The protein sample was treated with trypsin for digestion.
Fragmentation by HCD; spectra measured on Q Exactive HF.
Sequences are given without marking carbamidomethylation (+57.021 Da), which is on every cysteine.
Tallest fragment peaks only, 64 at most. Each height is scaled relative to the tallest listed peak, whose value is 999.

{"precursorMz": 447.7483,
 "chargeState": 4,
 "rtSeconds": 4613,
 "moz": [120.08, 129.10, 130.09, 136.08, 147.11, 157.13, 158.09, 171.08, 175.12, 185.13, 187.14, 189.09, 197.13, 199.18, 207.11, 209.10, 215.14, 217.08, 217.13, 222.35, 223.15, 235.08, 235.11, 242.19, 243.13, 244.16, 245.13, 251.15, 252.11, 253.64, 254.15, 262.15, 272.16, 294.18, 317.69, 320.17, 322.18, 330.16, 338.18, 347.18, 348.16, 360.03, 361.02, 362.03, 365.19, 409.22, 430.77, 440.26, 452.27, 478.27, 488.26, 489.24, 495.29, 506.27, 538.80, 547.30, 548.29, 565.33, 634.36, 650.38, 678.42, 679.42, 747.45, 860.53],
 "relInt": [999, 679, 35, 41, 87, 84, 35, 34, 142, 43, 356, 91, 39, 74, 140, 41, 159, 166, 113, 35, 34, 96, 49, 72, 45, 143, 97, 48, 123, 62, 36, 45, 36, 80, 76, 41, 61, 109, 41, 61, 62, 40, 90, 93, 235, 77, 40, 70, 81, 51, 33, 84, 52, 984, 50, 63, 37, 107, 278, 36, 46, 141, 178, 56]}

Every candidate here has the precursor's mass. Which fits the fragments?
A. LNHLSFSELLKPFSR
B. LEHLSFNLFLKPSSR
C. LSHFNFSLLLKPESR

A, i.e. LNHLSFSELLKPFSR. The b and y ion matches total 14 for A, 3 for B and 4 for C.

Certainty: 0.99
Peak identities:
imm. F: 120.08
y4: 506.27
y5: 634.36
b3: 365.19
y6: 747.45
SE internal: 217.08
EL-CO internal: 215.14
y1: 175.12
SF-CO internal: 207.11
NH internal: 252.11
SEL internal: 330.16
y2-NH3: 245.13
SE-CO internal: 189.09
y4-NH3: 489.24
y3: 409.22
y5²⁺: 317.69
LK internal: 242.19
b5-H2O: 547.30
y4²⁺: 253.64
b3-NH3: 348.16
b3-H2O: 347.18
y7: 860.53
y8²⁺: 495.29
b4: 478.27
y9²⁺: 538.80
SF internal: 235.11
HL internal: 251.15
EL internal: 243.13
y2: 262.15
HLS-H2O internal: 320.17
HLS internal: 338.18
y7²⁺: 430.77
y1-NH3: 158.09
HL-CO internal: 223.15
y4-H2O: 488.26